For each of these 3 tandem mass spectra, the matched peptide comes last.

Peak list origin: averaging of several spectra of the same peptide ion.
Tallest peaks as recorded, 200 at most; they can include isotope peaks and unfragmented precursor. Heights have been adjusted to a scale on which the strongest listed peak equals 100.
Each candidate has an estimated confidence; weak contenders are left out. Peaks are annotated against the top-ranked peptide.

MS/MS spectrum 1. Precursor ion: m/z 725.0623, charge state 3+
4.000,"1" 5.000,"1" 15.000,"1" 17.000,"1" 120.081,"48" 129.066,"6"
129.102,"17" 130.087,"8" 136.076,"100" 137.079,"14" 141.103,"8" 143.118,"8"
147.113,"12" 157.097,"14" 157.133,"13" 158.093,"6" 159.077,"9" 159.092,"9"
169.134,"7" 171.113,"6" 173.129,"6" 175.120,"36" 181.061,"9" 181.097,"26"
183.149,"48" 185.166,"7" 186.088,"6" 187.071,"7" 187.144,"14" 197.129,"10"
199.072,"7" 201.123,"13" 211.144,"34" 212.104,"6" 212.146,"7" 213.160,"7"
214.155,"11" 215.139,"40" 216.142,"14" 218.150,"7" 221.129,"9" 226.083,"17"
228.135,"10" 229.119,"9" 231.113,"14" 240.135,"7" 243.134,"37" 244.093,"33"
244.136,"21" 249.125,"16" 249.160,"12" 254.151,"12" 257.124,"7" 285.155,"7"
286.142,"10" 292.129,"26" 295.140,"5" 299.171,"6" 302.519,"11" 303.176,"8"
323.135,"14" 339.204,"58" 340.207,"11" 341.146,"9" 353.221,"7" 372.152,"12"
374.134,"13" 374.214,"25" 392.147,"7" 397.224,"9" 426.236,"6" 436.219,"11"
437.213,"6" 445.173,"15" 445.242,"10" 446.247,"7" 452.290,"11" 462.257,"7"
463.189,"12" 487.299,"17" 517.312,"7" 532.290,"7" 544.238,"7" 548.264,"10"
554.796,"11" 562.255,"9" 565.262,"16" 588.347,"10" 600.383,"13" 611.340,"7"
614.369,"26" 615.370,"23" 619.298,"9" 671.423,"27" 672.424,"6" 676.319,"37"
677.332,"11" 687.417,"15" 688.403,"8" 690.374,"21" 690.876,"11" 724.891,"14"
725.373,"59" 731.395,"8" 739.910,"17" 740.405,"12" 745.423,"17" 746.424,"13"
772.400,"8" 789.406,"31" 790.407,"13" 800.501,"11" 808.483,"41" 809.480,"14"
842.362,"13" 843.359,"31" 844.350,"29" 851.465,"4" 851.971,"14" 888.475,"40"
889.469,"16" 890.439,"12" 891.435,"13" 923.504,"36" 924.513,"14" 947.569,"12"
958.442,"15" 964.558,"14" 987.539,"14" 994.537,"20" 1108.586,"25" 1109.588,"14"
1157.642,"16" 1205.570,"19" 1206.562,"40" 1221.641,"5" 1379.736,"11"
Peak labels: 175.120 is y1 +R | 303.176 is y2 +Q | 374.214 is y3 +A | 487.299 is y4 +L | 600.383 is y5 +L | 671.423 is y6 +A | 808.483 is y7 +H | 923.504 is y8 +N[Deamidated] | 462.257 is y8^2+ | 994.537 is y9 +A | 1108.586 is y10 +N | 554.796 is y10^2+ | 611.340 is y11^2+ +I | 1379.736 is y13 +GT | 690.374 is y13^2+ | 739.910 is y14^2+ +V | 244.093 is b2 +EN | 341.146 is b3 +P | 851.465 is b8 | 158.093 is y1-NH3 | 731.395 is y14-NH3^2+ | 851.971 is y16-NH3^2+ | 226.083 is b2-H2O | 323.135 is b3-H2O | 436.219 is b4-H2O | 565.262 is b5-NH3 | 299.171 is internal-INA | 339.204 is internal-PLQ | 437.213 is internal-N[Deamidated]HAL | 452.290 is internal-PLQI | 340.207 is internal-PLQ isotope | 672.424 is y6 isotope | 690.876 is y13^2+ isotope | 740.405 is y14^2+ isotope | 809.480 is y7 isotope | 924.513 is y8 isotope | 1109.588 is y10 isotope
Top hit: ENPLQIVGTINAN[Deamidated]HALLAQR
How sure: confident
Other contenders: n/a
Backbone bonds with an ion: 16 of 19
Protein match: 2-methylisocitrate lyase (prpB, P77541)

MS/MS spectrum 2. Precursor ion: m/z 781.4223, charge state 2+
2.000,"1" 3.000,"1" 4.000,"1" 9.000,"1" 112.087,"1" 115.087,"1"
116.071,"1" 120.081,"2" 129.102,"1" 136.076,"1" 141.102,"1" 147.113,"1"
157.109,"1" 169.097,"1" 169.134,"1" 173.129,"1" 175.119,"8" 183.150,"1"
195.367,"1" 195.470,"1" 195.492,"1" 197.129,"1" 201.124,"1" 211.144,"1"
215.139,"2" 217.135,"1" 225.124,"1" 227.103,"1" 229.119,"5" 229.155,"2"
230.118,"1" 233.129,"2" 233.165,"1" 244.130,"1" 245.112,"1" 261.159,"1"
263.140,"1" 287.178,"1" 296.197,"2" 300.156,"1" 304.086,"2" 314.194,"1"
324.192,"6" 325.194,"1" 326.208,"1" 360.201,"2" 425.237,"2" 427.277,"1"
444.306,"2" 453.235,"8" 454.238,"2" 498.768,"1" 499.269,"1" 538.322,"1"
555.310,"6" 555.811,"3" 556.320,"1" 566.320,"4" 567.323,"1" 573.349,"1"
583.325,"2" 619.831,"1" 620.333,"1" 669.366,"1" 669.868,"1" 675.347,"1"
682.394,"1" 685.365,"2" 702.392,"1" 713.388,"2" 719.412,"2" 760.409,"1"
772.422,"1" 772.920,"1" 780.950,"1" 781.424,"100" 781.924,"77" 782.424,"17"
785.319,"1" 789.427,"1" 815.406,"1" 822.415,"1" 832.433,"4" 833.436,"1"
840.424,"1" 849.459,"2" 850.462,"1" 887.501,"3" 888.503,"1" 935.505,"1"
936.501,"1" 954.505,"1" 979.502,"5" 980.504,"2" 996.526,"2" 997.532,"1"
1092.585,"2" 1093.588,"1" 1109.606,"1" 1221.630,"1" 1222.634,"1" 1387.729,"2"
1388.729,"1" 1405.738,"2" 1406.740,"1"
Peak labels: 175.119 is y1 +R | 444.306 is y3 +IR | 573.349 is y4 +E | 702.392 is y5 +E | 849.459 is y6 +F | 425.237 is y6^2+ | 996.526 is y7 +F | 498.768 is y7^2+ | 1109.606 is y8 +L | 555.310 is y8^2+ | 619.831 is y9^2+ +E | 669.366 is y10^2+ +V | 225.124 is b2 +E[Glu->pyro-Glu]L | 324.192 is b3 +V | 453.235 is b4 +E | 566.320 is b5 +L | 713.388 is b6 +F | 1387.729 is b11 | 157.109 is y1-H2O | 314.194 is y2-NH3 | 427.277 is y3-NH3 | 556.320 is y4-NH3 | 685.365 is y5-NH3 | 832.433 is y6-NH3 | 979.502 is y7-NH3 | 1092.585 is y8-NH3 | 1221.630 is y9-NH3 | 197.129 is a2 | 296.197 is a3 | 538.322 is a5 | 772.422 is p-H2O^2+ | 781.424 is p^2+ | 201.124 is internal-VE-CO | 229.119 is internal-VE | 233.165 is internal-LF-CO | 261.159 is internal-LF | 112.087 is imm(R-NH3) | 120.081 is imm(F) | 230.118 is internal-VE isotope | 325.194 is b3 isotope | 454.238 is b4 isotope | 499.269 is y7^2+ isotope | 555.811 is y8^2+ isotope | 567.323 is b5 isotope | 620.333 is y9^2+ isotope | 669.868 is y10^2+ isotope | 772.920 is p-H2O^2+ isotope | 781.924 is p^2+ isotope | 782.424 is p^2+ 2nd isotope | 833.436 is y6-NH3 isotope | 850.462 is y6 isotope | 980.504 is y7-NH3 isotope | 997.532 is y7 isotope | 1093.588 is y8-NH3 isotope | 1222.634 is y9-NH3 isotope | 1388.729 is b11 isotope
Top hit: E[Glu->pyro-Glu]LVELFFEEIRR
How sure: confident
Other contenders: n/a
Backbone bonds with an ion: 9 of 11
Protein match: Integration host factor subunit alpha (ihfA, P0A6X7)

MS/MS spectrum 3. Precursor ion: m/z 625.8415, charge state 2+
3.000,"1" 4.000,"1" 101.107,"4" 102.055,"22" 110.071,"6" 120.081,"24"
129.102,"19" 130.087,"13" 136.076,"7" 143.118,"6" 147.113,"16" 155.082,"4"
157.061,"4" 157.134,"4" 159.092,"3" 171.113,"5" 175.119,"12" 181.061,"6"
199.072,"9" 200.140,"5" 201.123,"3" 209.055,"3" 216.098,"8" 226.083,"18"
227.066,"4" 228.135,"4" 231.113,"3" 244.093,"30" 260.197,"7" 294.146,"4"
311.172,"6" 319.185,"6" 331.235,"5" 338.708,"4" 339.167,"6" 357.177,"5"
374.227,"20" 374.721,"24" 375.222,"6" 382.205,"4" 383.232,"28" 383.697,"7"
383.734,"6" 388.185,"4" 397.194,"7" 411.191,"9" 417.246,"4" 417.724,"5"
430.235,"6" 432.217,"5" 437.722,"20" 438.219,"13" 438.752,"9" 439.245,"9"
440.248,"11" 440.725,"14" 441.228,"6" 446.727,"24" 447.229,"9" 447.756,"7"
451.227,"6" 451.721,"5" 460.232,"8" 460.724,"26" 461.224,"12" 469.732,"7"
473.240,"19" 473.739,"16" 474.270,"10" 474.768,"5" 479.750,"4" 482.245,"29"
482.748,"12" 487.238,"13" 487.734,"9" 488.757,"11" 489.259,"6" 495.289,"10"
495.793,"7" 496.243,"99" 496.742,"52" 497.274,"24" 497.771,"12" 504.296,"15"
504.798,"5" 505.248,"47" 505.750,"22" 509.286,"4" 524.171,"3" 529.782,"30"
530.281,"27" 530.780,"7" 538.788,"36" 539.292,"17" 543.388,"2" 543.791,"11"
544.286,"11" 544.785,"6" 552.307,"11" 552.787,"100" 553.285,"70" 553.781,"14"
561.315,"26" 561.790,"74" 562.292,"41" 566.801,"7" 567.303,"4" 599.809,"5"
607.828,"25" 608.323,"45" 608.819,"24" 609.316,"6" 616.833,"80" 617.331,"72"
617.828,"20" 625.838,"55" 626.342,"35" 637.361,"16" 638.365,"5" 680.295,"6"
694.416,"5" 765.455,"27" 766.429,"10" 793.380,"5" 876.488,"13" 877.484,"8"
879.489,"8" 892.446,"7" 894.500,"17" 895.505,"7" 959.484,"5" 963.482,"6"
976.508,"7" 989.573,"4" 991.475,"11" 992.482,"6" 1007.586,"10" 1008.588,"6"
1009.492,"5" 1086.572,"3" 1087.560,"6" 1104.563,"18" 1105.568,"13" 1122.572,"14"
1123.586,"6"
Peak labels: 147.113 is y1 +K | 260.197 is y2 +L | 331.235 is y3 +A | 543.388 is y5 +LV | 894.500 is y8 +E[Cation:K]AL | 447.756 is y8^2+ | 1007.586 is y9 +L | 504.296 is y9^2+ | 561.315 is y10^2+ +N | 244.093 is b2 +EN | 357.177 is b3 +L | 524.171 is b4 +E[Cation:K] | 991.475 is b9 | 1104.563 is b10 +L | 129.102 is y1-H2O | 130.087 is y1-NH3 | 876.488 is y8-H2O | 438.752 is y8-H2O^2+ | 439.245 is y8-NH3^2+ | 989.573 is y9-H2O | 495.289 is y9-H2O^2+ | 552.307 is y10-H2O^2+ | 226.083 is b2-H2O | 227.066 is b2-NH3 | 339.167 is b3-H2O | 1086.572 is b10-H2O | 1087.560 is b10-NH3 | 102.055 is a1 | 216.098 is a2 | 963.482 is a9 | 616.833 is p-H2O^2+ | 625.838 is p^2+ | 101.107 is imm(K) | 495.793 is y9-H2O^2+ isotope | 504.798 is y9^2+ isotope | 617.331 is p-H2O^2+ isotope | 617.828 is p-H2O^2+ 2nd isotope | 626.342 is p^2+ isotope | 877.484 is y8-H2O isotope | 895.505 is y8 isotope | 992.482 is b9 isotope | 1008.588 is y9 isotope | 1105.568 is b10 isotope
Top hit: ENLEALLVALK, carrying a potassium ion in place of a proton (+37.956 Da) at an undetermined site
How sure: confident
Other contenders: n/a
Protein match: Large ribosomal subunit protein uL1 (rplA, P0A7L0)

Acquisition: Sample source (organism): Escherichia coli. Precursor fragmentation: HCD.